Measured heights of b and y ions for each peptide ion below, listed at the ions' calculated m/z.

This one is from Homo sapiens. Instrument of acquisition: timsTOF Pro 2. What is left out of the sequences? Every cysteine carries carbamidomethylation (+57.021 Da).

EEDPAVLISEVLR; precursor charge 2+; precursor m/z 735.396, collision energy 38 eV
mz=374.119 | relInt=58 | annotation=b3
mz=387.271 | relInt=24 | annotation=y3
mz=471.172 | relInt=62 | annotation=b4
mz=516.314 | relInt=45 | annotation=y4
mz=542.209 | relInt=15 | annotation=b5
mz=603.346 | relInt=65 | annotation=y5
mz=641.278 | relInt=61 | annotation=b6
mz=716.430 | relInt=100 | annotation=y6
mz=829.514 | relInt=52 | annotation=y7
mz=928.583 | relInt=47 | annotation=y8
mz=999.620 | relInt=59 | annotation=y9
mz=1096.672 | relInt=68 | annotation=y10
mz=1211.699 | relInt=58 | annotation=y11

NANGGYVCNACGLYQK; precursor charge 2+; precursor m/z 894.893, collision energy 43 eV
mz=414.173 | relInt=100 | annotation=b5
mz=438.235 | relInt=50 | annotation=y3
mz=608.340 | relInt=62 | annotation=y5
mz=768.371 | relInt=19 | annotation=y6
mz=839.408 | relInt=35 | annotation=y7
mz=953.451 | relInt=72 | annotation=y8
mz=1113.482 | relInt=7 | annotation=y9
mz=1212.550 | relInt=46 | annotation=y10
mz=1375.613 | relInt=40 | annotation=y11

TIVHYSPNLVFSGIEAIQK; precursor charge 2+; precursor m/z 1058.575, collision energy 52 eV
mz=215.139 | relInt=72 | annotation=b2
mz=275.171 | relInt=32 | annotation=y2
mz=451.266 | relInt=100 | annotation=b4
mz=459.293 | relInt=52 | annotation=y4
mz=588.335 | relInt=76 | annotation=y5
mz=614.330 | relInt=29 | annotation=b5
mz=701.362 | relInt=44 | annotation=b6
mz=701.419 | relInt=38 | annotation=y6
mz=758.441 | relInt=32 | annotation=y7
mz=845.473 | relInt=19 | annotation=y8
mz=912.457 | relInt=33 | annotation=b8
mz=992.541 | relInt=75 | annotation=y9
mz=1025.542 | relInt=11 | annotation=b9
mz=1091.609 | relInt=13 | annotation=y10
mz=1124.610 | relInt=23 | annotation=b10
mz=1271.678 | relInt=17 | annotation=b11
mz=1358.710 | relInt=35 | annotation=b12
mz=1415.732 | relInt=33 | annotation=b13
mz=1415.789 | relInt=37 | annotation=y13
mz=1502.821 | relInt=53 | annotation=y14

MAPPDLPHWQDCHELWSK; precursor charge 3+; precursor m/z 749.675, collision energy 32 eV
mz=694.806 | relInt=53 | annotation=y10 2+
mz=811.862 | relInt=100 | annotation=y12 2+
mz=868.404 | relInt=66 | annotation=y13 2+
mz=959.440 | relInt=40 | annotation=y7
mz=974.444 | relInt=88 | annotation=y15 2+
mz=1022.970 | relInt=56 | annotation=y16 2+
mz=1058.489 | relInt=69 | annotation=y17 2+
mz=1202.526 | relInt=49 | annotation=y9

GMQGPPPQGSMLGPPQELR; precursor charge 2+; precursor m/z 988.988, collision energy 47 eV
mz=417.246 | relInt=57 | annotation=y3
mz=471.202 | relInt=27 | annotation=b5
mz=568.255 | relInt=43 | annotation=b6
mz=642.357 | relInt=45 | annotation=y5
mz=665.308 | relInt=58 | annotation=b7
mz=739.410 | relInt=31 | annotation=y6
mz=793.366 | relInt=45 | annotation=b8
mz=796.431 | relInt=29 | annotation=y7
mz=850.388 | relInt=100 | annotation=b9
mz=909.515 | relInt=13 | annotation=y8
mz=1040.556 | relInt=37 | annotation=y9
mz=1068.460 | relInt=36 | annotation=b11
mz=1127.588 | relInt=46 | annotation=y10
mz=1184.609 | relInt=20 | annotation=y11
mz=1238.566 | relInt=33 | annotation=b13
mz=1312.668 | relInt=36 | annotation=y12
mz=1506.773 | relInt=27 | annotation=y14

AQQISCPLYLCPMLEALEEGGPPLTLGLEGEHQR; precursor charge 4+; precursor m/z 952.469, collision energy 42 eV
mz=328.162 | relInt=48 | annotation=b3
mz=626.300 | relInt=25 | annotation=y5
mz=688.308 | relInt=34 | annotation=b6
mz=723.889 | relInt=81 | annotation=y13 2+
mz=755.343 | relInt=32 | annotation=y6
mz=780.910 | relInt=93 | annotation=y15 2+
mz=845.431 | relInt=100 | annotation=y16 2+
mz=898.445 | relInt=55 | annotation=b8
mz=909.953 | relInt=93 | annotation=y17 2+
mz=925.449 | relInt=42 | annotation=y8
mz=966.495 | relInt=66 | annotation=y18 2+
mz=1002.013 | relInt=41 | annotation=y19 2+
mz=1061.508 | relInt=22 | annotation=b9
mz=1174.593 | relInt=78 | annotation=b10
mz=1188.597 | relInt=21 | annotation=y22 2+
mz=1237.123 | relInt=40 | annotation=y23 2+

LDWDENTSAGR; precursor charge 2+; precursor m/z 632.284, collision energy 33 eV
mz=390.210 | relInt=100 | annotation=y4
mz=415.198 | relInt=52 | annotation=b3
mz=491.257 | relInt=55 | annotation=y5
mz=530.225 | relInt=77 | annotation=b4
mz=605.300 | relInt=71 | annotation=y6
mz=734.343 | relInt=84 | annotation=y7
mz=849.370 | relInt=82 | annotation=y8
mz=1035.449 | relInt=16 | annotation=y9
mz=1089.448 | relInt=55 | annotation=b10

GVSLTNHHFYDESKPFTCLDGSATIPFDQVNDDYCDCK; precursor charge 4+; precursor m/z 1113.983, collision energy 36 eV
mz=307.143 | relInt=12 | annotation=y2
mz=422.170 | relInt=20 | annotation=y3
mz=458.261 | relInt=25 | annotation=b5
mz=545.184 | relInt=29 | annotation=y8 2+
mz=578.780 | relInt=20 | annotation=b10 2+
mz=582.201 | relInt=33 | annotation=y4
mz=594.718 | relInt=20 | annotation=y9 2+
mz=636.294 | relInt=16 | annotation=b11 2+
mz=700.815 | relInt=17 | annotation=b12 2+
mz=709.363 | relInt=20 | annotation=b7
mz=716.261 | relInt=13 | annotation=y11 2+
mz=745.264 | relInt=20 | annotation=y5
mz=808.379 | relInt=22 | annotation=b14 2+
mz=838.322 | relInt=100 | annotation=y13 2+
mz=846.422 | relInt=14 | annotation=b8
mz=856.905 | relInt=25 | annotation=b15 2+
mz=860.291 | relInt=40 | annotation=y6
mz=894.864 | relInt=19 | annotation=y14 2+
mz=930.439 | relInt=20 | annotation=b16 2+
mz=945.388 | relInt=9 | annotation=y15 2+
mz=975.318 | relInt=41 | annotation=y7
mz=980.906 | relInt=7 | annotation=y16 2+
mz=993.490 | relInt=19 | annotation=b9
mz=1052.933 | relInt=13 | annotation=y18 2+
mz=1060.978 | relInt=9 | annotation=b18 2+
mz=1089.361 | relInt=27 | annotation=y8
mz=1110.446 | relInt=26 | annotation=y19 2+
mz=1117.520 | relInt=23 | annotation=b19 2+
mz=1156.553 | relInt=10 | annotation=b10
mz=1175.034 | relInt=15 | annotation=b20 2+
mz=1188.430 | relInt=13 | annotation=y9
mz=1203.545 | relInt=17 | annotation=b21 2+
mz=1247.061 | relInt=19 | annotation=b22 2+
mz=1282.579 | relInt=18 | annotation=b23 2+
mz=1316.488 | relInt=13 | annotation=y10
mz=1333.103 | relInt=21 | annotation=b24 2+
mz=1389.645 | relInt=43 | annotation=b25 2+
mz=1431.515 | relInt=4 | annotation=y11
mz=1487.655 | relInt=7 | annotation=b13
mz=1511.706 | relInt=5 | annotation=b27 2+
mz=1578.583 | relInt=27 | annotation=y12
mz=1675.636 | relInt=18 | annotation=y13

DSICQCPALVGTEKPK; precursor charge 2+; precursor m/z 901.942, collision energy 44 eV
mz=372.261 | relInt=69 | annotation=y3
mz=476.181 | relInt=100 | annotation=b4
mz=602.351 | relInt=47 | annotation=y5
mz=659.372 | relInt=96 | annotation=y6
mz=764.270 | relInt=67 | annotation=b6
mz=861.323 | relInt=24 | annotation=b7
mz=871.525 | relInt=41 | annotation=y8
mz=942.562 | relInt=63 | annotation=y9
mz=1039.615 | relInt=44 | annotation=y10
mz=1045.444 | relInt=48 | annotation=b9
mz=1199.645 | relInt=19 | annotation=y11

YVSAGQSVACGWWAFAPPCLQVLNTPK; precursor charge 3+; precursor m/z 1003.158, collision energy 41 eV
mz=572.340 | relInt=33 | annotation=y5
mz=606.288 | relInt=65 | annotation=b6
mz=633.847 | relInt=76 | annotation=y11 2+
mz=669.366 | relInt=64 | annotation=y12 2+
mz=792.389 | relInt=51 | annotation=b8
mz=863.426 | relInt=100 | annotation=b9
mz=871.458 | relInt=7 | annotation=y15 2+
mz=1023.456 | relInt=38 | annotation=b10
mz=1169.635 | relInt=28 | annotation=y10
mz=1266.557 | relInt=21 | annotation=b12
mz=1266.688 | relInt=24 | annotation=y11

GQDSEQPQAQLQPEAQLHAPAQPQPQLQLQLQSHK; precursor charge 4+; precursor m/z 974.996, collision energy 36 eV
mz=371.204 | relInt=78 | annotation=y3
mz=645.247 | relInt=41 | annotation=b6
mz=660.375 | relInt=100 | annotation=y11 2+
mz=740.405 | relInt=56 | annotation=y6
mz=853.489 | relInt=59 | annotation=y7
mz=981.548 | relInt=24 | annotation=y8
mz=1289.618 | relInt=77 | annotation=b24 2+
mz=1310.597 | relInt=49 | annotation=b12

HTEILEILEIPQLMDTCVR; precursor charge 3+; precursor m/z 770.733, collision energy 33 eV
mz=368.156 | relInt=24 | annotation=b3
mz=418.729 | relInt=100 | annotation=b7 2+
mz=475.271 | relInt=28 | annotation=b8 2+
mz=481.241 | relInt=25 | annotation=b4
mz=535.266 | relInt=19 | annotation=y4
mz=539.793 | relInt=39 | annotation=b9 2+
mz=560.268 | relInt=55 | annotation=y9 2+
mz=594.325 | relInt=16 | annotation=b5
mz=616.810 | relInt=14 | annotation=y10 2+
mz=650.293 | relInt=28 | annotation=y5
mz=723.367 | relInt=20 | annotation=b6
mz=765.432 | relInt=19 | annotation=b13 2+
mz=781.333 | relInt=14 | annotation=y6
mz=836.451 | relInt=39 | annotation=b7
mz=894.417 | relInt=28 | annotation=y7
mz=949.535 | relInt=16 | annotation=b8
mz=1022.476 | relInt=20 | annotation=y8
mz=1078.578 | relInt=42 | annotation=b9
mz=1119.529 | relInt=23 | annotation=y9
mz=1191.662 | relInt=24 | annotation=b10
mz=1361.655 | relInt=19 | annotation=y11